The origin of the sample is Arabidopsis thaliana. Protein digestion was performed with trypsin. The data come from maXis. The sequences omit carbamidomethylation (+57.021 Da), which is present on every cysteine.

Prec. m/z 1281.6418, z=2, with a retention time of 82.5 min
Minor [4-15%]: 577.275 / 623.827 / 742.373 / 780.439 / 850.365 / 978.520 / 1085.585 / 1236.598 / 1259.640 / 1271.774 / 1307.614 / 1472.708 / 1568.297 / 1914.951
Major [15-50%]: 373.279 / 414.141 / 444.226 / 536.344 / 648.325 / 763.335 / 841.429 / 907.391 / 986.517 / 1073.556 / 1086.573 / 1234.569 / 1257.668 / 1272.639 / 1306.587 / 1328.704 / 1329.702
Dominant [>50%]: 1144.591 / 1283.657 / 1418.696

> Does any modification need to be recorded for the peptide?
No, none to report.

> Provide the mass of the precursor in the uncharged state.
A neutral mass of 2561.269 Da follows from (m/z − 1.00728) × 2.

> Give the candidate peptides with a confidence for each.
NLYWADSGDLVAIASDTSFYILK
Assignment confidence: confident, 99%

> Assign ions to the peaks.
* 373.279 = y3+
* 536.344 = y4+
* 577.275 = b4+
* 648.325 = b5+
* 763.335 = b6+
* 850.365 = b7+
* 907.391 = b8+
* 986.517 = y8+
* 1073.556 = y9+
* 1144.591 = y10+
* 1234.569 = b11+
* 1257.668 = y11+
* 1272.639 = precursor-H2O++
* 1328.704 = y12+
* 1329.702 = y12+ isotope
* 1418.696 = b13+
* 1472.708 = b14-NH3+
* 1914.951 = y18+